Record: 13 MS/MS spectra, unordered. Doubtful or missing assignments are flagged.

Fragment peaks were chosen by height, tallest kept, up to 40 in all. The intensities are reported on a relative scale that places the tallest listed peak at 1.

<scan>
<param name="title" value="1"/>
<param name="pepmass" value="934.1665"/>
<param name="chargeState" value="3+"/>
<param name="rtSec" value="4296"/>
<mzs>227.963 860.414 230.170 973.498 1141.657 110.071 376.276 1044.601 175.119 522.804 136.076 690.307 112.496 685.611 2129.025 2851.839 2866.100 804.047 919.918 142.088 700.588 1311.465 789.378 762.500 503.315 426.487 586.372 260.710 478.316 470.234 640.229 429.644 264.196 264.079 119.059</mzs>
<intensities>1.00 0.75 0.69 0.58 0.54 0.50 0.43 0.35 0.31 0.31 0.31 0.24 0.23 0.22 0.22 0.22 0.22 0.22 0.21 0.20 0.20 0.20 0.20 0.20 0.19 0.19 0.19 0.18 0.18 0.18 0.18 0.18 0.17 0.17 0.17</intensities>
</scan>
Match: (tmt)-NC(cam)ADVAIVSNTGGGIPPPFVNNK(tmt) via the M+1 peak (85%)
PTMs: a TMT 6/10/11-plex tag on the N-terminus, carbamidomethylation on C2 and a TMT 6/10/11-plex tag on K23
Theoretical neutral mass: 2798.4791 Da
Bonds covered: 7 of 22
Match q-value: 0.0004
Assignments: whole tag 230.17, y1+ 376.28, y7++ 522.80, b4+ 690.31, b5+ 789.38, b6+ 860.41, b7+ 973.50, y7+ 1044.60, y8+ 1141.66

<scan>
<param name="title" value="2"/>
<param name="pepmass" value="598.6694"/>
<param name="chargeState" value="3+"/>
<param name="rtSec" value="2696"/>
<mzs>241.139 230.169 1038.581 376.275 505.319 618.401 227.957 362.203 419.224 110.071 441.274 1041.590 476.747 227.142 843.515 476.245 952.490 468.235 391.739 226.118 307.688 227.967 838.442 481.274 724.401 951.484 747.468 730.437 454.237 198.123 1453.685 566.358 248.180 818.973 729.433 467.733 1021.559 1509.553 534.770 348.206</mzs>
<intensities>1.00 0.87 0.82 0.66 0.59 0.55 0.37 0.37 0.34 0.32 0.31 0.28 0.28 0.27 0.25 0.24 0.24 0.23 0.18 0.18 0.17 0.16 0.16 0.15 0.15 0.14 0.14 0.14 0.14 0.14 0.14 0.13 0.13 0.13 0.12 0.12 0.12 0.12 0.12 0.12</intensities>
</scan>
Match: (tmt)-GH(cam)LENNPQLEK(tmt) (75%)
Assignments: imm. H 110.07, int(PQ-CO) 198.12, int(PQ) 226.12, whole tag 230.17, b2++ 241.14, b4++ 362.20, y1+ 376.28, b5++ 419.22, b6-NH3++ 467.73, b6++ 476.25, b6++ isotope 476.75, b2+ 481.27, y2+ 505.32, a3+ 566.36, y3+ 618.40, y4-NH3+ 729.43, y5+ 843.52, b6+ 951.48

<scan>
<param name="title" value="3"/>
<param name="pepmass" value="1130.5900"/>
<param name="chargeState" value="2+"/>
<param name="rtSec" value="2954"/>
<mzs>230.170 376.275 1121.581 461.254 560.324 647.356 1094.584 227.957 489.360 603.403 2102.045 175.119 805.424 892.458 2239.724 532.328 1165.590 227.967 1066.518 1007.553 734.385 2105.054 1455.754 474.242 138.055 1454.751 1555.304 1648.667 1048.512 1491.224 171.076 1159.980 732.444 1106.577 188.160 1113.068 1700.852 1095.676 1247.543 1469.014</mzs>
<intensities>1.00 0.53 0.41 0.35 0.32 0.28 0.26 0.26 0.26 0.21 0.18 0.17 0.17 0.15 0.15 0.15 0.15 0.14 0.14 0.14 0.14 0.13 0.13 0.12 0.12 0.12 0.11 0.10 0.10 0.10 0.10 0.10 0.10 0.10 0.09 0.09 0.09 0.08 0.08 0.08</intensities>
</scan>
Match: (tmt)-SGSVSSASSSVSSSTENLK(tmt) via the M+1 peak (99%)
PTMs: a TMT 6/10/11-plex tag on the N-terminus and a TMT 6/10/11-plex tag on K19
Theoretical neutral mass: 2258.1643 Da
Bonds covered: 13 of 18
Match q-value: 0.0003
Assignments: whole tag 230.17, y1+ 376.28, b3+ 461.25, y2+ 489.36, a4+ 532.33, b4+ 560.32, y3+ 603.40, b5+ 647.36, y4+ 732.44, b6+ 734.39, b7+ 805.42, b8+ 892.46, y7+ 1007.55, b10-H2O+ 1048.51, b10+ 1066.52, y8+ 1094.58, precursor-NH3++ 1121.58, b11+ 1165.59, y12+ 1454.75, y12+ isotope 1455.75

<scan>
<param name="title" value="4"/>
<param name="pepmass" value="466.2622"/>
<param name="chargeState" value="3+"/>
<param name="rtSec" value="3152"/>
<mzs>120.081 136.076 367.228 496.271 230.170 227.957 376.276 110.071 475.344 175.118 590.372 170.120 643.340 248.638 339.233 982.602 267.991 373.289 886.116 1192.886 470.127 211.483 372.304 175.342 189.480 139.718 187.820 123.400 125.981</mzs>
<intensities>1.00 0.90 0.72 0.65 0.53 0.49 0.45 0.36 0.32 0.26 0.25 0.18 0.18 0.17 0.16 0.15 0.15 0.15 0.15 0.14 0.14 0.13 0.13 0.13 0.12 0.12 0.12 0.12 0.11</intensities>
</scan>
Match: (tmt)-HEFYDVK(tmt) via the M+1 peak (99%)
PTMs: a TMT 6/10/11-plex tag on the N-terminus and a TMT 6/10/11-plex tag on K7
Theoretical neutral mass: 1394.7600 Da
Bonds covered: 6 of 6
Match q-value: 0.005
Assignments: imm. H 110.07, imm. F 120.08, imm. Y 136.08, whole tag 230.17, b2++ 248.64, a1+ 339.23, b1+ 367.23, y1+ 376.28, y2+ 475.34, b2+ 496.27, y3+ 590.37, b3+ 643.34

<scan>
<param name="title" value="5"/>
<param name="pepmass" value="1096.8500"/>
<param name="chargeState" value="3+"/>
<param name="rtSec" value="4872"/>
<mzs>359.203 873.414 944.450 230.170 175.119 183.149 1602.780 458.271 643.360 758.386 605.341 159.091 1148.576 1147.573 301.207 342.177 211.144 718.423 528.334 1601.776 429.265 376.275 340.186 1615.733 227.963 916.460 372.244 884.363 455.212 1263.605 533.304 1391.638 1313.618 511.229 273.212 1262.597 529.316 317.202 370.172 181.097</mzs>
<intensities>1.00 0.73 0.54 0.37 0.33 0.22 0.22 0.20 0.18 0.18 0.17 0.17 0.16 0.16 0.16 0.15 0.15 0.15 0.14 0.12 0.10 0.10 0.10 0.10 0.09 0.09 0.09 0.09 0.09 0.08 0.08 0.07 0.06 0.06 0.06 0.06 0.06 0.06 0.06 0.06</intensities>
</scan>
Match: (tmt)-AAGVDDDAPTNGWDAPLEDGEQDIFVPSR via the M+2 peak (95%)
PTMs: a TMT 6/10/11-plex tag on the N-terminus
Theoretical neutral mass: 3285.5265 Da
Bonds covered: 18 of 28
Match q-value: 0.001
Assignments: imm. W 159.09, y1+ 175.12, int(PL-CO) 183.15, int(PL) 211.14, whole tag 230.17, a1+ 273.21, b1+ 301.21, int(PLE) 340.19, y3-NH3+ 342.18, y3+ 359.20, int(PTNG) 370.17, b2+ 372.24, b3+ 429.27, int(PLED) 455.21, y4+ 458.27, b4+ 528.33, y5+ 605.34, b5+ 643.36, y6+ 718.42, b6+ 758.39, b7+ 873.41, a8+ 916.46, b8+ 944.45, y10+ 1147.57, y10+ isotope 1148.58, y11+ 1262.60, y11+ isotope 1263.61, b12+ 1313.62, y12+ 1391.64, y14+ 1601.78, y14+ isotope 1602.78

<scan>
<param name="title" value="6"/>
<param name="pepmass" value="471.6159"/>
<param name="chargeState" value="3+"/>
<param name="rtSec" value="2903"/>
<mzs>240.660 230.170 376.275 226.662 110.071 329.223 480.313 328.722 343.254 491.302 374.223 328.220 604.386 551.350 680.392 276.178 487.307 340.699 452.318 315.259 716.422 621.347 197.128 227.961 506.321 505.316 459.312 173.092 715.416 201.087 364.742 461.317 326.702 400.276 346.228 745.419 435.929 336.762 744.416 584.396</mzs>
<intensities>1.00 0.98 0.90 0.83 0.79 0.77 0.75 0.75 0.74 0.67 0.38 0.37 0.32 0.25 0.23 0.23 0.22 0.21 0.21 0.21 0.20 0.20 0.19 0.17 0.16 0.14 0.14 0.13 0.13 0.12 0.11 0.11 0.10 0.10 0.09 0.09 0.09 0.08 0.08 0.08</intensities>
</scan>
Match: (tmt)-LHAEQLDK(tmt) via the M+1 peak (99%)
PTMs: a TMT 6/10/11-plex tag on the N-terminus and a TMT 6/10/11-plex tag on K8
Theoretical neutral mass: 1410.8237 Da
Bonds covered: 7 of 7
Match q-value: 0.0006
Assignments: imm. H 110.07, int(AE-CO) 173.09, int(AE) 201.09, whole tag 230.17, b2++ 240.66, b3++ 276.18, a1+ 315.26, b4++ 340.70, b1+ 343.25, y1+ 376.28, a2+ 452.32, b2+ 480.31, y2+ 491.30, b3+ 551.35, y3+ 604.39, b4+ 680.39, y4-NH3+ 715.42, y4-NH3+ isotope 716.42

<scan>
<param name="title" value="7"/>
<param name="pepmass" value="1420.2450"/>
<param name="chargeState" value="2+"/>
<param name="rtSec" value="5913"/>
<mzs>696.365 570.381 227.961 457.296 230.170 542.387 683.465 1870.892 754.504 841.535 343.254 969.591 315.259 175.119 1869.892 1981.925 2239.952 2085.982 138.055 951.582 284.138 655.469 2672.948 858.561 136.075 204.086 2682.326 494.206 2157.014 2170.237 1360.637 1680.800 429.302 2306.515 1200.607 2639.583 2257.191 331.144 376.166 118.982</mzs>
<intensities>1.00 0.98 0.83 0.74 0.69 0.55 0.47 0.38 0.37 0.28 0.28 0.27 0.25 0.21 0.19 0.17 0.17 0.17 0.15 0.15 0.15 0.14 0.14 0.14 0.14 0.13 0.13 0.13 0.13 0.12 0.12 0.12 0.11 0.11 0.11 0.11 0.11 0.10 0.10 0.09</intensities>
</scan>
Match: (tmt)-LNLIASQPWVQC(cam)GAFLDLSYGTR via the M+1 peak (70%); or (tmt)-LNLIASQPWVQ(deam)C(cam)GAFLDLSYGTR (20%)
The extra dalton could be deamidation or an isotope peak.
Assignments, taking the likeliest candidate: imm. Y 136.08, y1+ 175.12, whole tag 230.17, int(PW) 284.14, a1+ 315.26, b1+ 343.25, a2+ 429.30, b2+ 457.30, a3+ 542.39, b3+ 570.38, a4+ 655.47, b4+ 683.47, y6+ 696.37, b5+ 754.50, b6+ 841.54, b7-H2O+ 951.58, b7+ 969.59, y16+ 1869.89, y16+ isotope 1870.89

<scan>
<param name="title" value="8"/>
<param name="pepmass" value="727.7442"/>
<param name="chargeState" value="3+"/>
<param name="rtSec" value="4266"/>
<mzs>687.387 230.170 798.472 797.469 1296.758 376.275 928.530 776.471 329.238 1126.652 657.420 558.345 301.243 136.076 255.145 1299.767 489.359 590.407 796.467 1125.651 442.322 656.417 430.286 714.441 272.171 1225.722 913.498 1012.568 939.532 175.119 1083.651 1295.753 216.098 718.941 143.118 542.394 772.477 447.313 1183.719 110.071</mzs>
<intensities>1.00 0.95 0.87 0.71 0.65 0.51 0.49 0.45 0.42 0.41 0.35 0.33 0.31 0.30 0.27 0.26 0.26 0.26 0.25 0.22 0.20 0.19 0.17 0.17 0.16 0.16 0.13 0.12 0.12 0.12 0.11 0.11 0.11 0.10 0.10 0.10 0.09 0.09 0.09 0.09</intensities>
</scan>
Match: (tmt)-SLQELQVNTYGETLK(tmt) (99%)
PTMs: a TMT 6/10/11-plex tag on the N-terminus and a TMT 6/10/11-plex tag on K15
Theoretical neutral mass: 2180.2094 Da
Bonds covered: 9 of 14
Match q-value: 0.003
Assignments: imm. Y 136.08, whole tag 230.17, y1+ 376.28, b2+ 430.29, y2+ 489.36, b3+ 558.35, y3+ 590.41, b4+ 687.39, y5+ 776.47, b6+ 928.53, y6+ 939.53

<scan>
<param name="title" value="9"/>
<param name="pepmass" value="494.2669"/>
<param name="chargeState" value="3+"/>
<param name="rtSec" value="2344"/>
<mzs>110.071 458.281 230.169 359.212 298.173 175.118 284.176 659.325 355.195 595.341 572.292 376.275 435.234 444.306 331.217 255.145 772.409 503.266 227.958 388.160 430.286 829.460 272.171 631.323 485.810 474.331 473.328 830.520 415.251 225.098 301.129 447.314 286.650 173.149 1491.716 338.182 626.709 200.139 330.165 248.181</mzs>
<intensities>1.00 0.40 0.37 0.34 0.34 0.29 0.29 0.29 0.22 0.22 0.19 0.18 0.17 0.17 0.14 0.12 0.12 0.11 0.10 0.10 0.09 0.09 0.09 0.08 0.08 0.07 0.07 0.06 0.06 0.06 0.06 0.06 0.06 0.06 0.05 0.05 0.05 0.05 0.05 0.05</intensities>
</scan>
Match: (tmt)-EVHNISHYPR (99%)
PTMs: a TMT 6/10/11-plex tag on the N-terminus
Theoretical neutral mass: 1479.7786 Da
Bonds covered: 9 of 9
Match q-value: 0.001
Assignments: imm. H 110.07, y1+ 175.12, int(SH) 225.10, whole tag 230.17, y2-NH3+ 255.15, y2+ 272.17, y4++ 286.65, b3++ 298.17, int(HY) 301.13, y5++ 330.17, a1+ 331.22, int(ISH) 338.18, b4++ 355.20, b1+ 359.21, int(SHY) 388.16, a2+ 430.29, y3+ 435.23, b2+ 458.28, y4+ 572.29, b3+ 595.34, y5+ 659.33, y6+ 772.41

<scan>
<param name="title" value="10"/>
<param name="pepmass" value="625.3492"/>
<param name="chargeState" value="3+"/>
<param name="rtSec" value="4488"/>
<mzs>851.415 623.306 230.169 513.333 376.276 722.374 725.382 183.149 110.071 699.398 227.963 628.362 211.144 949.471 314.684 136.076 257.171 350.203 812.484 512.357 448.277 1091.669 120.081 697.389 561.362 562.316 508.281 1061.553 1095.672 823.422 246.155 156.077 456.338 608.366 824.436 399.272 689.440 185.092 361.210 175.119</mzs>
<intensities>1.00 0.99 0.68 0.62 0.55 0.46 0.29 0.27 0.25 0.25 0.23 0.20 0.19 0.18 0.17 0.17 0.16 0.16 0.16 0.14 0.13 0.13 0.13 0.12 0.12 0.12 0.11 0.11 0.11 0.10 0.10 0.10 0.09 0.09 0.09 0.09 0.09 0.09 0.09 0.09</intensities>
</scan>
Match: (tmt)-MFDVEPIIADHK(tmt) via the M+1 peak (99%)
PTMs: a TMT 6/10/11-plex tag on the N-terminus and a TMT 6/10/11-plex tag on K12
Theoretical neutral mass: 1872.0221 Da
Bonds covered: 10 of 11
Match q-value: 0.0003
Assignments: imm. H 110.07, imm. F 120.08, int(PI-CO) 183.15, int(PI) 211.14, whole tag 230.17, y2++ 257.17, y3++ 314.68, y4++ 350.20, b1+ 361.21, y1+ 376.28, b2+ 508.28, y2+ 513.33, b3+ 623.31, y3+ 628.36, y4+ 699.40, b4+ 722.37, y5+ 812.48, a5+ 823.42, b5+ 851.42, b7+ 1061.55

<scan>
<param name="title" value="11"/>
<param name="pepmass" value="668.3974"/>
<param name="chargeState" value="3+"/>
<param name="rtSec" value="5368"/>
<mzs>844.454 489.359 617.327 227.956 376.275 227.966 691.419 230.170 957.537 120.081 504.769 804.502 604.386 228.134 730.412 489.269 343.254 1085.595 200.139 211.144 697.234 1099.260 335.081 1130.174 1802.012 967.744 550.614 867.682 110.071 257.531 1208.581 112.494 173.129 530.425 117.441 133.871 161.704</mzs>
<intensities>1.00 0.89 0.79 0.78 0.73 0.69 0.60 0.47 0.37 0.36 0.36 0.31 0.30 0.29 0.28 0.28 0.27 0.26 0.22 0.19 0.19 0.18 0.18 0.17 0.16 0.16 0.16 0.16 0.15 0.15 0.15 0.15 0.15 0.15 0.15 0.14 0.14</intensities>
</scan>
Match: (tmt)-MQQLNIQLLSDLK(tmt) via the M+1 peak (99%)
PTMs: a TMT 6/10/11-plex tag on the N-terminus and a TMT 6/10/11-plex tag on K13
Theoretical neutral mass: 2001.1698 Da
Bonds covered: 11 of 12
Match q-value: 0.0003
Assignments: int(LN-CO) 200.14, int(LN) 228.13, whole tag 230.17, y1+ 376.28, b2+ 489.27, y2+ 489.36, y3+ 604.39, b3+ 617.33, y4+ 691.42, b4+ 730.41, y5+ 804.50, b5+ 844.45, b6+ 957.54, b7+ 1085.60

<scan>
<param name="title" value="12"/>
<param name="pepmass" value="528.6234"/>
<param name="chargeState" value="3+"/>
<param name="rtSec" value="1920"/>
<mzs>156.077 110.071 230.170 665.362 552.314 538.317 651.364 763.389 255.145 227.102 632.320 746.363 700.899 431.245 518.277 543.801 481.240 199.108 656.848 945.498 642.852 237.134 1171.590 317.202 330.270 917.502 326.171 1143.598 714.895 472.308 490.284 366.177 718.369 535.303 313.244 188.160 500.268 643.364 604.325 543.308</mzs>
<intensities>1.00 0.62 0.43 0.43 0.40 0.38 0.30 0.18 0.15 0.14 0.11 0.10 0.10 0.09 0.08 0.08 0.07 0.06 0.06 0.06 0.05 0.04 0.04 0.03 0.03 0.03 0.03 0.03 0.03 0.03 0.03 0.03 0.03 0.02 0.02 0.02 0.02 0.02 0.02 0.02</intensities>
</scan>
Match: (tmt)-SNSNNK(tmt)PEVH (99%)
PTMs: a TMT 6/10/11-plex tag on the N-terminus and a TMT 6/10/11-plex tag on K6
Theoretical neutral mass: 1582.8469 Da
Bonds covered: 8 of 9
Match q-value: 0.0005
Assignments: imm. H 110.07, y1+ 156.08, int(PE-CO) 199.11, int(PE) 227.10, whole tag 230.17, y2-H2O+ 237.13, y2+ 255.15, b1+ 317.20, int(PEV) 326.17, y3-H2O+ 366.18, b2+ 431.25, int(NK(tmt)) 472.31, y4+ 481.24, a3+ 490.28, b3-H2O+ 500.27, b3+ 518.28, b6-H2O++ 543.31, b6-NH3++ 543.80, b6++ 552.31, a4+ 604.33, b4+ 632.32, b8-NH3++ 656.85, b8++ 665.36, b9++ 714.90, a5+ 718.37, b5+ 746.36

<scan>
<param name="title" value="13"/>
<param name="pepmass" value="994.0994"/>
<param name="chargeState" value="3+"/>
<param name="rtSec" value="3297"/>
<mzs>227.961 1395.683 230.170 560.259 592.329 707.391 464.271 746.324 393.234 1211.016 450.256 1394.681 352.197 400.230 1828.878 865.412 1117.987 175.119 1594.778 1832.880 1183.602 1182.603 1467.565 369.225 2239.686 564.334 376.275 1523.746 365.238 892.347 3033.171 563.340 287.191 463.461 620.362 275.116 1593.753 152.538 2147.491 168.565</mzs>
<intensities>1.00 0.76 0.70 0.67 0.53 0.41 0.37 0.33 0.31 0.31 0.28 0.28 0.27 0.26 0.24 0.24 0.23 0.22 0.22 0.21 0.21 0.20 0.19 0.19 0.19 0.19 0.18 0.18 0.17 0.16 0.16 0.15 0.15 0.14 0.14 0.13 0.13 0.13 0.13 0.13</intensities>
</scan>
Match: (tmt)-GYIGSPYTEC(cam)RPEC(cam)YGDADC(cam)PAGR (90%)
PTMs: a TMT 6/10/11-plex tag on the N-terminus, carbamidomethylation on C10, carbamidomethylation on C14 and carbamidomethylation on C20
Theoretical neutral mass: 2979.2789 Da
Bonds covered: 11 of 23
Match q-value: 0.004
Assignments: y1+ 175.12, whole tag 230.17, b1+ 287.19, y4+ 400.23, b2+ 450.26, y5+ 560.26, b3+ 563.34, b4+ 620.36, b5+ 707.39, y7+ 746.32, y15++ 892.35, b17++ 1117.99, b19++ 1211.02, y13+ 1467.57, b12-NH3+ 1593.75

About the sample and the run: Source organism: Drosophila melanogaster. The study asks how the Cul4-DDB1 substrate receptor BRWD3 controls H3K4 methylation in Drosophila. Anti-HA immunoprecipitates from embryos expressing BRWD3-HA and from Oregon-R control embryos (three biological replicates each) were TMT-labelled, pooled and analysed together to find BRWD3 interactors. Conditions of this sample: material: embryos; time: 18-24 h after egg laying; extract: anti-HA immunoprecipitation; mixed conditions: BRWD3-HA IP and Oregon-R control IP, 3 replicates each. The digesting enzyme was trypsin. The instrument was Orbitrap Fusion, and the fragmentation method was HCD.